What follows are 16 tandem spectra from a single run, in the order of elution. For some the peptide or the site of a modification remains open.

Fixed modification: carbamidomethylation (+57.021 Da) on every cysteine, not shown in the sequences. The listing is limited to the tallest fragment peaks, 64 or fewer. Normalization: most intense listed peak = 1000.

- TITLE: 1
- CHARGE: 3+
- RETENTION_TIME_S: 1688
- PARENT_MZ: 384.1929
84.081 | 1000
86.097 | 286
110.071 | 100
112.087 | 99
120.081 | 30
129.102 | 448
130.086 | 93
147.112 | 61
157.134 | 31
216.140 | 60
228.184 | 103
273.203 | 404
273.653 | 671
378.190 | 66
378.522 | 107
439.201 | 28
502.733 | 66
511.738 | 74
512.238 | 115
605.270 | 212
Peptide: ERFGDDRQK
Chance of being right: 0.90
Formula: C47H75N17O17
From protein: Membrane protein insertase YidC (yidC, P0A140)
Observed mass: 1149.557 Da
Assigned peaks:
y1 +K	147.112
y3²⁺ +RQ	216.140
y4²⁺ +D	273.653
b5	605.270
b8²⁺ +DRQ	502.733
y1-H2O	129.102
y1-NH3	130.086
precursor-H2O³⁺	378.190
precursor-NH3³⁺	378.522
Imm-K-NH3	84.081
Imm-R-NH3	112.087
Imm-F	120.081

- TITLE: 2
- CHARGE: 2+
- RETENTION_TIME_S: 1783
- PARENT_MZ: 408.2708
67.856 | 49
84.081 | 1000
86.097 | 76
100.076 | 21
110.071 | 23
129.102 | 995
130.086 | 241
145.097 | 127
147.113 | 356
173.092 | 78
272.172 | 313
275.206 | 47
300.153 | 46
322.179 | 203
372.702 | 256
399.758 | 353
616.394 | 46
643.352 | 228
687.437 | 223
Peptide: KADLLKK
Chance of being right: 0.98
Formula: C37H70N10O10
From protein: Phosphoserine phosphatase (serB, Q88DB8)
Observed mass: 814.527 Da
Assigned peaks:
y1 +K	147.113
y2 +K	275.206
y5 +DLL	616.394
y6 +A	687.437
y1-H2O	129.102
y1-NH3	130.086
precursor-NH3²⁺	399.758
ADL internal	300.153
Imm-K-NH3	84.081
Imm-L/I	86.097

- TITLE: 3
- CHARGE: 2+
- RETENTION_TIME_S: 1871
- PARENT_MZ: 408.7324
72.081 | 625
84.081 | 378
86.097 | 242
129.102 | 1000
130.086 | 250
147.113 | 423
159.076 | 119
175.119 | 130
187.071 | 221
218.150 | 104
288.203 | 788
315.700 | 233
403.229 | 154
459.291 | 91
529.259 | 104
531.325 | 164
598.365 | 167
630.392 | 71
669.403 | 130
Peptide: GEVKDIR
Chance of being right: 0.50
Could also be: GEVKDLR, probability 0.50
Observed mass: 815.450 Da
Assigned peaks (first sequence):
y1 +R	175.119
y2 +I	288.203
y3 +D	403.229
y4 +K	531.325
y5 +V	630.392
y5²⁺	315.700
b2 +GE	187.071
b5 +VKD	529.259
a2	159.076
Imm-V	72.081
Imm-K-NH3	84.081
Imm-L/I	86.097

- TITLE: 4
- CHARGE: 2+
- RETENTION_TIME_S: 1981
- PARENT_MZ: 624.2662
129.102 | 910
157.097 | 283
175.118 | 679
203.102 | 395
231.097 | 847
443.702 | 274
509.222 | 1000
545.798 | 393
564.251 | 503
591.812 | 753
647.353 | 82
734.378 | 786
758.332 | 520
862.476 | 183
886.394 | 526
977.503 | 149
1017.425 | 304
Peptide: TEMGAGHGGMSGR
Chance of being right: 0.90
Formula: C47H78N18O18S2
From protein: Peptidase (PP_4583, Q88E83)
Observed mass: 1246.518 Da
Assigned peaks:
y1 +R	175.118
y6	564.251
y8 +GH	758.332
y10 +GA	886.394
y10²⁺	443.702
y11 +M	1017.425
y11²⁺	509.222
b2 +TE	231.097
a2	203.102

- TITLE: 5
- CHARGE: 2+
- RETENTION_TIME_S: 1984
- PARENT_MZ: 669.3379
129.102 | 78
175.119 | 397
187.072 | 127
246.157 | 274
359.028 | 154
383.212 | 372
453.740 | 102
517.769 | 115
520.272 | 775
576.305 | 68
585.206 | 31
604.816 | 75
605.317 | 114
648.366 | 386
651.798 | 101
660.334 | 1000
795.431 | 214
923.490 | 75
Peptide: EGVEQFKHHAR
Chance of being right: 0.99
Formula: C58H88N20O17
Observed mass: 1336.661 Da
Assigned peaks:
y1 +R	175.119
y2 +A	246.157
y3 +H	383.212
y4 +H	520.272
y5 +K	648.366
y6 +F	795.431
y7 +Q	923.490
y9²⁺ +VE	576.305
y10²⁺ +G	604.816
b2 +EG	187.072
y7-NH3²⁺	453.740
y8-H2O²⁺	517.769
precursor-H2O²⁺	660.334

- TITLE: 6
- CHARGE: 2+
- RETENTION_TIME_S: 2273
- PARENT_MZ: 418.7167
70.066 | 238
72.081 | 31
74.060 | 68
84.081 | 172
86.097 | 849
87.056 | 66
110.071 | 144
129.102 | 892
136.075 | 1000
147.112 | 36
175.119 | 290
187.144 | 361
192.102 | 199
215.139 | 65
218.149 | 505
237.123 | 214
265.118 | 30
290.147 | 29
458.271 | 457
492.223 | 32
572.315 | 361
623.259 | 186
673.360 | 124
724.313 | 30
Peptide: YTNPSVR
Chance of being right: 0.95
Formula: C36H57N11O12
From protein: O-succinylhomoserine sulfhydrylase (metZ, Q88LD4)
Observed mass: 835.419 Da
Assigned peaks:
y1 +R	175.119
y4 +PSV	458.271
y5 +N	572.315
y6 +T	673.360
b2 +YT	265.118
a2	237.123
Imm-P	70.066
Imm-V	72.081
Imm-T	74.060
Imm-N	87.056
Imm-Y	136.075

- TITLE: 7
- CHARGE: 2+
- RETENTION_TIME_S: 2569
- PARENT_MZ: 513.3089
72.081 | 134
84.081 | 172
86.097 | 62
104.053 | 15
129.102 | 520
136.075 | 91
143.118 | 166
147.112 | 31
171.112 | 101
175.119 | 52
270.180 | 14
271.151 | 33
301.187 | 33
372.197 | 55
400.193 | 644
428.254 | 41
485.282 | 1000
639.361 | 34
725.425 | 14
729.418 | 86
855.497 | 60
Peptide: AVVLRGEGPK
Chance of being right: 0.90
Formula: C45H80N14O13
From protein: 3-hydroxyisobutyryl-CoA hydrolase (PP_3491, Q88H70)
Observed mass: 1024.603 Da
Assigned peaks:
y1 +K	147.112
y3 +GP	301.187
y8	855.497
y8²⁺	428.254
b2 +AV	171.112
b3 +V	270.180
b7	725.425
y1-H2O	129.102
a2	143.118
Imm-V	72.081
Imm-K-NH3	84.081
Imm-L/I	86.097

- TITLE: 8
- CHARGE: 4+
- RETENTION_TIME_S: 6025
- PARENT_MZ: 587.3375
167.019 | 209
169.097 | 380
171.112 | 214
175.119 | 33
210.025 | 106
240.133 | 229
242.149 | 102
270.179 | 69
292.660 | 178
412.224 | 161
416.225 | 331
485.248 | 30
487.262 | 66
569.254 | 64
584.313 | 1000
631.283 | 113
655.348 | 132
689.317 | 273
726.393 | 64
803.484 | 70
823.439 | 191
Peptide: VAAPTPAPAKPLVAAPAPAAPAPSGR
Chance of being right: 0.90
Formula: C107H176N30O29
From protein: Response regulator (PP_5324, Q88C59)
Observed mass: 2345.321 Da
Assigned peaks:
y1 +R	175.119
y4 +PSG	416.225
y5 +A	487.262
y6 +P	584.313
y6²⁺	292.660
y7 +A	655.348
y8 +A	726.393
y9 +P	823.439
y9²⁺	412.224
b2 +VA	171.112
b3 +A	242.149
AP internal	169.097
AAP internal	240.133

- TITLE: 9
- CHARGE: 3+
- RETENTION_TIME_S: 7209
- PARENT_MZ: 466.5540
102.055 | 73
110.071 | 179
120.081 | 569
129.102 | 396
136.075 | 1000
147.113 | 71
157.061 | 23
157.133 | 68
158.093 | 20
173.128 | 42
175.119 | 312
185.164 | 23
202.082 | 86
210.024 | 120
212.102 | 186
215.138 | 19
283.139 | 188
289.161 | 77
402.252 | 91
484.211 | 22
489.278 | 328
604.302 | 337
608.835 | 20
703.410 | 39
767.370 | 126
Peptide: SNPNAFYDSLNR
Chance of being right: 0.99
Formula: C60H88N18O21
From protein: Toluene tolerance protein (ttg2D, Q88P91)
Observed mass: 1396.640 Da
Assigned peaks:
y1 +R	175.119
y2 +N	289.161
y3 +L	402.252
y4 +S	489.278
y5 +D	604.302
y6 +Y	767.370
b2 +SN	202.082
b5 +PNA	484.211
y1-NH3	158.093
NP internal	212.102
PNA internal	283.139
Imm-F	120.081
Imm-Y	136.075

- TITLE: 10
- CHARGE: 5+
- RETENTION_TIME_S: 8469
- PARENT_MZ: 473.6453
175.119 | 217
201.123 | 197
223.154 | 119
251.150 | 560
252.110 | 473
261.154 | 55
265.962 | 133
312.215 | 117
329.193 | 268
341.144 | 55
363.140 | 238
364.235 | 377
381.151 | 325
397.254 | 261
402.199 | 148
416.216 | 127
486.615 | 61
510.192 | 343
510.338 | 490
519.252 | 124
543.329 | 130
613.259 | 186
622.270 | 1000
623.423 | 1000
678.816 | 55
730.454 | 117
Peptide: HNEEYERVEGLDNGVILHLK
Chance of being right: 0.90
Formula: C103H162N30O34
From protein: Soluble pyridine nucleotide transhydrogenase (sthA, Q88KY8)
Observed mass: 2363.190 Da
Assigned peaks:
y3 +HLK	397.254
y4 +L	510.338
y5 +I	623.423
y5²⁺	312.215
b2 +HN	252.110
b3 +E	381.151
b4 +E	510.192
b10²⁺	622.270
b11²⁺ +L	678.816
b3-H2O	363.140
b10-H2O²⁺	613.259
LH-CO internal	223.154
LH internal	251.150
ILH internal	364.235

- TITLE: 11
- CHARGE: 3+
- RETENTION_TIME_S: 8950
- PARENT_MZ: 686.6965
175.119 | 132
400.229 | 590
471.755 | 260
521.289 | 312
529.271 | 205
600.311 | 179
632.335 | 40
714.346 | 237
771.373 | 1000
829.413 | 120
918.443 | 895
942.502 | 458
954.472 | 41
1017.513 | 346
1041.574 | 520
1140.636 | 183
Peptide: KHYELTGLVVFGNAEPQR
Chance of being right: 0.99
Formula: C93H144N26O27
From protein: Uncharacterized protein (PP_1795, Q88LY1)
Observed mass: 2057.068 Da
Assigned peaks:
y1 +R	175.119
y3 +PQ	400.229
y4 +E	529.271
y5 +A	600.311
y6 +N	714.346
y7 +G	771.373
y8 +F	918.443
y9 +V	1017.513
b7	829.413
b8 +L	942.502
b8²⁺	471.755
b9 +V	1041.574
b9²⁺	521.289
b10 +V	1140.636

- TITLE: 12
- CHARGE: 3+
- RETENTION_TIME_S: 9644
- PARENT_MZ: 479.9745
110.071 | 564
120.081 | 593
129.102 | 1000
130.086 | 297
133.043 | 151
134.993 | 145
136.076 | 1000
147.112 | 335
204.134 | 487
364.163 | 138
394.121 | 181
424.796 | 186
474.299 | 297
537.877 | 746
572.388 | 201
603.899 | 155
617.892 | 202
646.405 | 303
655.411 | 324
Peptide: RLRPLLVLLCGK
Chance of being right: 0.90
Formula: C65H120N20O14S
From protein: Octaprenyl diphosphate synthase (ispB, Q88Q11)
Observed mass: 1436.902 Da
Assigned peaks:
y1 +K	147.112
y2 +G	204.134
y3 +C	364.163
b7²⁺	424.796
b9²⁺ +LL	537.877
b10²⁺ +C	617.892
b11²⁺ +G	646.405
y1-H2O	129.102
y1-NH3	130.086
precursor-NH3³⁺	474.299
Imm-C(cam)	133.043

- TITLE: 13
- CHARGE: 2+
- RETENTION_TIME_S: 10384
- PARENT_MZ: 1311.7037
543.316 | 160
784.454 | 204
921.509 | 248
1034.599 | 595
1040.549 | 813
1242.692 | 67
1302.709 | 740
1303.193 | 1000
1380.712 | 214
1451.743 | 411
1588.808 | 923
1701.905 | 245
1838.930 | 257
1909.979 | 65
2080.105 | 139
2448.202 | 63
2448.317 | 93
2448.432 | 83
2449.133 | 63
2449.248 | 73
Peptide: KTVVDGIAHIHASFNNTIVTITDR
Chance of being right: 0.90
Formula: C115H188N34O36
From protein: Small ribosomal subunit protein uS11 (rpsK, P59374)
Observed mass: 2621.393 Da
Assigned peaks:
y12	1380.712
y13 +A	1451.743
y14 +H	1588.808
y15 +I	1701.905
y16 +H	1838.930
y17 +A	1909.979
y19 +GI	2080.105
y19²⁺	1040.549
b5	543.316
b8 +GIA	784.454
b9 +H	921.509
b10 +I	1034.599
b12 +HA	1242.692
b23	2448.317
precursor-H2O²⁺	1302.709
precursor-NH3²⁺	1303.193

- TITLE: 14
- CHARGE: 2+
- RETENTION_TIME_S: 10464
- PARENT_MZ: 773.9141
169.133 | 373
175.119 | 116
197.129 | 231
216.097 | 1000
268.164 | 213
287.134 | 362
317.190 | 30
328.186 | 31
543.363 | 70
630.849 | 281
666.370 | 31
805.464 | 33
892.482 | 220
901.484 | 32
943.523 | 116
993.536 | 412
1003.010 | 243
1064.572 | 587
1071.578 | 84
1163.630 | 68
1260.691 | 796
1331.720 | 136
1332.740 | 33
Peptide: SQAPVATSFDLLAAR
Chance of being right: 0.99
Formula: C68H111N19O22
From protein: DUF1654 domain-containing protein (PP_3901, Q88G25)
Observed mass: 1545.814 Da
Assigned peaks:
y1 +R	175.119
y3 +AA	317.190
y5 +LL	543.363
y7 +FD	805.464
y8 +S	892.482
y9 +T	993.536
y10 +A	1064.572
y11 +V	1163.630
y12 +P	1260.691
y12²⁺	630.849
y13 +A	1331.720
y13²⁺	666.370
b2 +SQ	216.097
b3 +A	287.134
PV-CO internal	169.133
PV internal	197.129
APV internal	268.164

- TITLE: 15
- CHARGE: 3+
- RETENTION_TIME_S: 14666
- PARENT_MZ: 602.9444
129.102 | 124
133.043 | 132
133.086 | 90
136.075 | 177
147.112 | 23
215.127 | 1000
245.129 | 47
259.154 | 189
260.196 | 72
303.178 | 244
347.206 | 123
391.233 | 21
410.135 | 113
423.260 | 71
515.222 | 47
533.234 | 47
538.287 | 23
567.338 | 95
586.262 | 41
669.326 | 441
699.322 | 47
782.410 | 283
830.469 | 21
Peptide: QAAFDACNFIMDYLK
Chance of being right: 0.99
Formula: C81H119N19O24S2
From protein: Molybdopterin synthase catalytic subunit (moaE, Q88NB8)
Observed mass: 1805.811 Da
Assigned peaks:
y1 +K	147.112
y2 +L	260.196
y3 +Y	423.260
y4 +D	538.287
y5 +M	669.326
y6 +I	782.410
b5	533.234
y1-H2O	129.102
b5-H2O	515.222
b6-H2O	586.262
MDY internal	410.135
Imm-C(cam)	133.043
Imm-Y	136.075

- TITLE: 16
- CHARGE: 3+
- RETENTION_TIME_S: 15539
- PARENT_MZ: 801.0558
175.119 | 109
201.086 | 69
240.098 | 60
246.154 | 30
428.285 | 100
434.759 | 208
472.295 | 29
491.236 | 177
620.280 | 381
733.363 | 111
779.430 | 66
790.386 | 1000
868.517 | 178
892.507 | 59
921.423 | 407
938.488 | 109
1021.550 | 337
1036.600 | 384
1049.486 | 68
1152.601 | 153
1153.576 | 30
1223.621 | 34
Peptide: (pyro)-QKPITDLLEMAEQMGIENMAR
Chance of being right: 0.99
Formula: C101H169N27O34S3
From protein: Transcription termination factor Rho (rho, Q88CG7)
Observed mass: 2400.146 Da
Assigned peaks:
y1 +R	175.119
y2 +A	246.154
y4 +NM	491.236
y5 +E	620.280
y6 +I	733.363
y7 +G	790.386
y8 +M	921.423
y9 +Q	1049.486
b7	779.430
b8 +L	892.507
b9 +E	1021.550
b10 +M	1152.601
b11 +A	1223.621
AE internal	201.086

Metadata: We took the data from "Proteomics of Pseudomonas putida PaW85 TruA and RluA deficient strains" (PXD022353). Organism of origin: Pseudomonas putida KT2440. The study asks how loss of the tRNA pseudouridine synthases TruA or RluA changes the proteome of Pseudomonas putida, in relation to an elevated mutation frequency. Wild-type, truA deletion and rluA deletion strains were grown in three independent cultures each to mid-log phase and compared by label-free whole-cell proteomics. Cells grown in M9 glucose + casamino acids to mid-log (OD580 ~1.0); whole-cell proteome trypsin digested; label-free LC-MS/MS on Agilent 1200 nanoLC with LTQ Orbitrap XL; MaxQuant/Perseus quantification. Sample details: strain: PaW85 (KT2440 isogenic); material: whole cells; genotype: rluA deletion; medium: M9 glucose + casamino acids; time: mid-log phase. Protease for the digest: trypsin. MS instrument: LTQ Orbitrap XL.